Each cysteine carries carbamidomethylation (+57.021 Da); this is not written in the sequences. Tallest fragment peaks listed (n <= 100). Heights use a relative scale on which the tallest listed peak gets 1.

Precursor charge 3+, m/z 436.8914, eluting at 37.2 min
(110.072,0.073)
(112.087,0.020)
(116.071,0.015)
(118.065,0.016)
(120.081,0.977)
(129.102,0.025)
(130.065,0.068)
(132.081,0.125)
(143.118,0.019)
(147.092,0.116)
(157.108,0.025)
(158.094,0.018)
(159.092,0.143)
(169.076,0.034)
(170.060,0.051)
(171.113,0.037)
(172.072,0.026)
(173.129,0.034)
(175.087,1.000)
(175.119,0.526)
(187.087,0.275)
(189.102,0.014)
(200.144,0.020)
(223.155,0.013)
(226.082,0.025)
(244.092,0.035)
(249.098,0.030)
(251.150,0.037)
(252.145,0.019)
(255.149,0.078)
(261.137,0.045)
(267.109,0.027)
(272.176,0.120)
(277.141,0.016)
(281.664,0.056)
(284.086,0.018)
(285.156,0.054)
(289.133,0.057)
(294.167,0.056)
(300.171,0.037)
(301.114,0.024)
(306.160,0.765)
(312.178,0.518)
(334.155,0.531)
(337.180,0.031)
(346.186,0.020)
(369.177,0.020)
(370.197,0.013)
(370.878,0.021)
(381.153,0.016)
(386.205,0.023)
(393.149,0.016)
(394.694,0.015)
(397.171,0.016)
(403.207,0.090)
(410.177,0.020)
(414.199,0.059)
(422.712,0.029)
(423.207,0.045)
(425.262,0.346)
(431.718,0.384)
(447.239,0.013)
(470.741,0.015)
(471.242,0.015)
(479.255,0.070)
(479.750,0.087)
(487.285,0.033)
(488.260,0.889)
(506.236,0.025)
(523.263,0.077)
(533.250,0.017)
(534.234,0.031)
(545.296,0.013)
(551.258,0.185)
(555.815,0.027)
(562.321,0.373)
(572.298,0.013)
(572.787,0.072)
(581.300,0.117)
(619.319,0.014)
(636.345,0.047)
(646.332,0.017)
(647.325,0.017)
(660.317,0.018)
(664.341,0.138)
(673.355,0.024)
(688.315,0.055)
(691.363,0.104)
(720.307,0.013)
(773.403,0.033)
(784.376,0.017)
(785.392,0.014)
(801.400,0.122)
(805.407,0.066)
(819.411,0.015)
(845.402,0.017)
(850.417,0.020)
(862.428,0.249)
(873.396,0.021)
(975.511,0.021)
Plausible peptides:
1) FWLGNEHIHR	99%
Modified residues: none | Formula: C61H85N19O14 | Calculated mass: 1307.6523 Da | Explained intensity: 70% | Bonds covered: 9 of 9 | Source protein: Angiopoietin-related protein 7 (ANGPTL7, O43827) | Protein positions: 202-211 | Organism: Homo sapiens
Fragment matches:
175.119	y1
312.178	y2
425.262	y3
562.321	y4
281.664	y4++
691.363	y5
346.186	y5++
805.407	y6
403.207	y6++
862.428	y7
431.718	y7++
975.511	y8
488.260	y8++
581.300	y9++
334.155	b2
447.239	b3
157.108	y1-H2O
158.094	y1-NH3
294.167	y2-H2O
545.296	y4-NH3
673.355	y5-H2O
337.180	y5-H2O++
394.694	y6-NH3++
845.402	y7-NH3
422.712	y7-H2O++
423.207	y7-NH3++
479.255	y8-H2O++
479.750	y8-NH3++
572.298	y9-H2O++
572.787	y9-NH3++
306.160	a2
143.118	int LG-CO
171.113	int LG
172.072	int GN
223.155	int HI-CO
226.082	int NE-H2O
244.092	int NE
249.098	int EH-H2O
251.150	int HI
267.109	int EH
272.176	int WL-CO
285.156	int LGN
300.171	int WL
301.114	int GNE
381.153	int NEH
414.199	int LGNE
110.072	imm. H
112.087	imm. R-NH3
120.081	imm. F
159.092	imm. W

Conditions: Sample origin: Homo sapiens. Fragmentation was done with HCD.